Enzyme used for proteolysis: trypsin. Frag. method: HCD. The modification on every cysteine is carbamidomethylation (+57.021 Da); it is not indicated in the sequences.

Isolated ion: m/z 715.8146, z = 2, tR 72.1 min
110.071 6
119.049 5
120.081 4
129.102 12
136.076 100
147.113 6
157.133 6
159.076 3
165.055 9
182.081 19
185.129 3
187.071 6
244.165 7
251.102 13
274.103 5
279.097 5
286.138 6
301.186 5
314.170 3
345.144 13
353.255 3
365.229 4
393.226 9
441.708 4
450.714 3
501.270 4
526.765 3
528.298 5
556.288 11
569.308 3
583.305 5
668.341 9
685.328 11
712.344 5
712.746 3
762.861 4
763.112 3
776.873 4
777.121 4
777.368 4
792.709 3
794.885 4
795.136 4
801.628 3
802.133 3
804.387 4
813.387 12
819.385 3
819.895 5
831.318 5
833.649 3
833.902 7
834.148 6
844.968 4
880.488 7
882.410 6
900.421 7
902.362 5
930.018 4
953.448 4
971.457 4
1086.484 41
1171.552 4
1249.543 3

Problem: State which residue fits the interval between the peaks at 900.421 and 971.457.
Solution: Here the gap is 71.036, a match for alanine (A) with its residue mass of 71.037.

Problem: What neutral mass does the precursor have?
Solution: 1429.615 Da, found by subtracting 1.00728 from the m/z and multiplying the difference by 2.

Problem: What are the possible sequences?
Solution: AIAHYEQSADYY
Certainty: 0.99
Not ruled out: none close

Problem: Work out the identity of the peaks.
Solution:
| m/z | ion |
|---|---|
| 182.081 | y1 |
| 345.144 | y2 |
| 185.129 | b2 |
| 393.226 | b4 |
| 556.288 | b5 |
| 685.328 | b6 |
| 813.387 | b7 |
| 900.421 | b8 |
| 450.714 | b8^2 |
| 971.457 | b9 |
| 1086.484 | b10 |
| 1249.543 | b11 |
| 882.410 | b8-H2O |
| 441.708 | b8-H2O^2 |
| 953.448 | b9-H2O |
| 157.133 | a2 |
| 365.229 | a4 |
| 159.076 | internal-SA |
| 187.071 | internal-AD |
| 251.102 | internal-DY-CO |
| 274.103 | internal-SAD |
| 279.097 | internal-DY |
| 110.071 | immonium H |
| 136.076 | immonium Y |

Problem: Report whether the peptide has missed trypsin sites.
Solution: No missed sites.

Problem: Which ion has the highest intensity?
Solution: The signal at m/z 136.076 is annotated immonium Y: the immonium ion of tyrosine.

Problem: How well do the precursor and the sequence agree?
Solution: Theoretical m/z = 715.8148, thus error = -0.3 ppm.

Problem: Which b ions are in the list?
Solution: b2, b4, b5, b6, b7, b8, b9, b10 and b11.